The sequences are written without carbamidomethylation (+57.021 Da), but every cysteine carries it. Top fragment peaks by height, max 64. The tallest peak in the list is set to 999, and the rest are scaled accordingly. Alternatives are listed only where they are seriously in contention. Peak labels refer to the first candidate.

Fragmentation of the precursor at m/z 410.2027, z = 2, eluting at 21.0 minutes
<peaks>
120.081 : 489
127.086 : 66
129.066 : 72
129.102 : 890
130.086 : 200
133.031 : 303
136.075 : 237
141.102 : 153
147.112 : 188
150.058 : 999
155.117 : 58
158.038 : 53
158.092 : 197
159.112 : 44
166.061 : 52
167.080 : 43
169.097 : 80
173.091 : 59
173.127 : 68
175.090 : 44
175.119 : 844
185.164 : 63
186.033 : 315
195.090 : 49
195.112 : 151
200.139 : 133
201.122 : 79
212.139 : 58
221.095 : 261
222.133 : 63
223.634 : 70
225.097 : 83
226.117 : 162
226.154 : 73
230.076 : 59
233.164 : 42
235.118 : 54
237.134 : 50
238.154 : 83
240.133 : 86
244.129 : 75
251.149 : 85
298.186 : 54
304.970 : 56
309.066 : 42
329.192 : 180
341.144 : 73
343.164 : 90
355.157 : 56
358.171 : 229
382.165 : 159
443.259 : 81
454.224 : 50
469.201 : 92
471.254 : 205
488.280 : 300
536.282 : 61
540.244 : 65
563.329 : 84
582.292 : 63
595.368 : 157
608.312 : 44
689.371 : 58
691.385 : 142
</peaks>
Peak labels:
150.058 y1 +M
221.095 y2 +A
244.129 b2 +KD
358.171 b3 +N
471.254 b4 +I
226.117 b2-H2O
341.144 b3-NH3
454.224 b4-NH3
582.292 b5-NH3
443.259 a4
Rank 1: KDNIQAM - 95%
Calculated monoisotopic mass: 818.3956 Da
Error: -5.8 ppm
Intensity explained: 23%
Bond coverage: 5 of 6
Source protein: Probable ATP-dependent RNA helicase DDX6 (Ddx6, P54823)
Location: 162-168
Taxon: Mus musculus
Observed mass: 818.391 Da
Termini: one end was not made by the enzyme

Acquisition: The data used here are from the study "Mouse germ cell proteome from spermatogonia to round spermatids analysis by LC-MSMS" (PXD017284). Taxonomy: Mus musculus. Conditions of this sample: material: male germ cells; fraction: fraction 5. Proteolytic enzyme: trypsin. For these measurements the instrument was Q Exactive HF and fragmentation was done by HCD.